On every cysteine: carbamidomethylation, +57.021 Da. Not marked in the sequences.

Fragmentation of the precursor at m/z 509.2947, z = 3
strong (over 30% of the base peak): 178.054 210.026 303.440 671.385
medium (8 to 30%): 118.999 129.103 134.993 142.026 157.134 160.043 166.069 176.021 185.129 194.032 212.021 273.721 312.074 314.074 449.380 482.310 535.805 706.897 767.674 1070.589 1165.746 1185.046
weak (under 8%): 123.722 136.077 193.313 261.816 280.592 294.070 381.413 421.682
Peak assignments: y11 (1070.589), y11++ (535.805), y14++ +GTL (671.385), y15++ +A (706.897), b2 +LA (185.129), a2 (157.134)
Plausible peptides:
1. LAGTLGSGAKEAPVVR | 0.60
Precursor neutral mass: 1524.862 Da

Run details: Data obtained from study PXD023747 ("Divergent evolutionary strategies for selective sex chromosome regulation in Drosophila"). This sample is of Drosophila virilis origin. Sample details: treatment: FLAG-only control pull-down; extract: anti-FLAG affinity purification, on-bead tryptic digest. Proteins were cut into peptides with trypsin. Spectra from Q Exactive HF, fragmentation method HCD.